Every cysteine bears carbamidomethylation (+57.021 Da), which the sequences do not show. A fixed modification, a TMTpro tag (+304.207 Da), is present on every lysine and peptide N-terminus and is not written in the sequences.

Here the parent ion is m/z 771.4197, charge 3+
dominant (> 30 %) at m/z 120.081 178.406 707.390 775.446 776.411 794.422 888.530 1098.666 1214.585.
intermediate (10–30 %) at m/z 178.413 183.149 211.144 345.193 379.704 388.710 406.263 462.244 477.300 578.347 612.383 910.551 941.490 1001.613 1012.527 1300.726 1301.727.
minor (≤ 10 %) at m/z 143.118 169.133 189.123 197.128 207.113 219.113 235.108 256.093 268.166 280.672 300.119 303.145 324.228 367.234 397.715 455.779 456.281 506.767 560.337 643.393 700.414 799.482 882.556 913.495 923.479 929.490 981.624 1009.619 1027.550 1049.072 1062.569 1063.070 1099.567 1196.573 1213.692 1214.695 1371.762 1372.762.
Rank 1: TATESFASDPILYRPVAVA (high)
PTMs: only the fixed ones; Precursor mass error: -0.5 ppm; Explained intensity: 76%; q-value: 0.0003; Protein: Pyruvate kinase PKM (PKM, P14618); Species: Homo sapiens; Observed mass: 2311.237 Da; Residues the ladder does not order: P15-A17, V18-A19
Peak annotations: y10 1098.666; Imm-F 120.081; b5 794.422; b5-H2O 776.411; y8 888.530; b4 707.390; b9 1214.585; y7 775.446; int. PI-CO 183.149; b3 578.347; b2 477.300; y12 isotope 1301.727; b6 941.490; y9 1001.613; y12 1300.726; y6 612.383; b7 1012.527; int. PI 211.144; b1 406.263; y5 456.281; y11 isotope 1214.695; int. PILYR 643.393; b3-H2O 560.337; b6-H2O 923.479; int. PVA 268.166; y11 1213.692; int. SF-CO 207.113; y2 189.123; y13 isotope 1372.762; b9-H2O 1196.573; int. SDP 300.119; a6 913.495; y13 1371.762; int. PIL 324.228; int. PV-CO 169.133; int. FA 219.113; int. SF 235.108; b8 1099.567; int. PVAV 367.234; int. PV 197.128; b17++ 1062.569

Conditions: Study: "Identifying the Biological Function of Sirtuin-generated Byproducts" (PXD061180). The sample material stems from Homo sapiens. The sample: strain: HCT116; material: cell lysate; extract: soluble fraction after 48-58 °C heat gradient; multiplexed treatments: water control, O-acetyl-ADP-ribose, ADP-ribose, nicotinamide, NAD, AMP (1 mM each). The protease used was trypsin. Instrument = Orbitrap Fusion Lumos; fragmentation = HCD.